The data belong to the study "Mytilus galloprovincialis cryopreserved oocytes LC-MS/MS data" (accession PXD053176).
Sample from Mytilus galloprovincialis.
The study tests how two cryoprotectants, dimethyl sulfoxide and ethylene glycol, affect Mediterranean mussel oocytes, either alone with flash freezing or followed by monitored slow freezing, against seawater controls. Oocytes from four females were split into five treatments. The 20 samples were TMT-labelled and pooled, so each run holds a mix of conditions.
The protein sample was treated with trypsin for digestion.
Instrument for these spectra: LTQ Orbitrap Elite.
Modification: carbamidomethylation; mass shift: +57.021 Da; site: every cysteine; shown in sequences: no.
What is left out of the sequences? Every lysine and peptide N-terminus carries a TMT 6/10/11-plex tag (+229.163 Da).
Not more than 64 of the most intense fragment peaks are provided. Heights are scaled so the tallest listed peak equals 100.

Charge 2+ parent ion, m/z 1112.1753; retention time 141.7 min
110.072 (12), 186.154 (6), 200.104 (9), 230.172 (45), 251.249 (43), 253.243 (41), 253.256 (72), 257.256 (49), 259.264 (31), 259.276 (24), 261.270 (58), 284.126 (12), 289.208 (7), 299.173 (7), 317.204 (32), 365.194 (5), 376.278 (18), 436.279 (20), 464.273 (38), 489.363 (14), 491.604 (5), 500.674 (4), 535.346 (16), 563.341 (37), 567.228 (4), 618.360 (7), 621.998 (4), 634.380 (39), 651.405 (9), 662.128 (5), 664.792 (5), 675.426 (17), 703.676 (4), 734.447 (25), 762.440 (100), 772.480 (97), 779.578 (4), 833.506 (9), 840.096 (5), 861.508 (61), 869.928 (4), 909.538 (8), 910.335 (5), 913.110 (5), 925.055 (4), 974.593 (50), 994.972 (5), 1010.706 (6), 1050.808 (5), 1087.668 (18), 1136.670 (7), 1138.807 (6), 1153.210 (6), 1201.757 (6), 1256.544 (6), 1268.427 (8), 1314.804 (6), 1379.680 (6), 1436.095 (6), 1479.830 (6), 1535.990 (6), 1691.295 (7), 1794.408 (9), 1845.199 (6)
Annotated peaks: 376.278 [y1], 489.363 [y2], 675.426 [y4], 772.480 [y5], 909.538 [y6], 1136.670 [y8], 317.204 [b1], 464.273 [b2], 563.341 [b3], 634.380 [b4], 762.440 [b5], 861.508 [b6], 974.593 [b7], 1087.668 [b8], 1314.804 [b10], 289.208 [a1], 436.279 [a2], 535.346 [a3], 734.447 [a5], 200.104 [AQ internal], 284.126 [PGE internal], 299.173 [VAQ internal], 365.194 [LNH internal], 110.072 [imm(H)], 230.172 [whole tag]
Ranked matches:
1. SFVAQVIILNHPGEIK	high, 99%
Calculated mass: 2222.3193 Da
Mass error: +7.5 ppm
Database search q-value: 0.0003
Taxon: Mytilus galloprovincialis
Measured neutral mass: 2222.336 Da